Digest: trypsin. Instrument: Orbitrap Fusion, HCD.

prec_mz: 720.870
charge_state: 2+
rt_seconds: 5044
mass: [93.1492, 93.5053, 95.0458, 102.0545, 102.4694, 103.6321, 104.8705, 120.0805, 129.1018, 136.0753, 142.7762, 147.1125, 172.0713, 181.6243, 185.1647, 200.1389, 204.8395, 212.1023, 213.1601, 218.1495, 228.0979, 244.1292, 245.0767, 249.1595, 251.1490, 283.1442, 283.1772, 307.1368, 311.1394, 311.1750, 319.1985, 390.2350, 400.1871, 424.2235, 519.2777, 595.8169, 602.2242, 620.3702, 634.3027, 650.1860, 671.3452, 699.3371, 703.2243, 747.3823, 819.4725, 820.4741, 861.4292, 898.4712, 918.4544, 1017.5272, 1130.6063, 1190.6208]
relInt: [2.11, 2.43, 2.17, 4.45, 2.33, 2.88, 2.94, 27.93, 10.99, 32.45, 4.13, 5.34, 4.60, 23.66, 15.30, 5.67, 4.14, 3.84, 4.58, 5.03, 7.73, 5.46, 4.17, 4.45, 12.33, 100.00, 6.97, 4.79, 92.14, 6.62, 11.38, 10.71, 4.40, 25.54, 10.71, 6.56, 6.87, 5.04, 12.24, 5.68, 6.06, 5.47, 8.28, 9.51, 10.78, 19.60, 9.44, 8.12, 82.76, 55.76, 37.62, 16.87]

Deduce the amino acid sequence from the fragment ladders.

The precursor ion (m/z 720.870, charge 2+) has a neutral mass of 1439.725 Da.

Starting from water plus a proton (19.018), the y series reads from the C-terminus:
y1 147.1125: +128.0947 = K
y2 218.1495: +71.0370 = A
y3 319.1985: +101.0490 = T
y4 390.2350: +71.0365 = A
y5 519.2777: +129.0427 = E
y6 634.3027: +115.0250 = D
y7 747.3823: +113.0796 = L/I
y8 861.4292: +114.0469 = N
y9 918.4544: +57.0252 = G
y10 1017.5272: +99.0728 = V
y11 1130.6063: +113.0791 = L/I
Delta mass, final y ion to intact peptide (MH+): 310.13 = a gap that may be F + Y (this step gives no order)

b ions: N-terminus first, starting mass one proton (1.007):
b2 311.1394: +310.1321 = a gap that may be F + Y (this step gives no order)
b3 424.2235: +113.0841 = L/I

The steps fix (310.1321 Da)LVGNLDEATAK, where a mass stands for residues that they leave open. L = Leu or Ile.

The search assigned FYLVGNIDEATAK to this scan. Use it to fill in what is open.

310.1321 = FY (calculated 310.132)
Peptide mass: 1439.730 Da (calculated).

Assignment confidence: 0.99
Peak labels:
a(2): 283.14
b(2): 311.14
y(9): 918.45
y(10): 1017.53
y(11): 1130.61
Imm-Y: 136.08
Imm-F: 120.08
b(3): 424.22
int. LV-CO: 185.16
y(6): 634.30
y(3): 319.20
y(1)-H2O: 129.10
y(5): 519.28
y(4): 390.24
y(7): 747.38
y(8): 861.43
y(2)-H2O: 200.14
int. ATA: 244.13
y(1): 147.11
y(2): 218.15
int. GN: 172.07
int. LV: 213.16
Imm-E: 102.05
int. DE: 245.08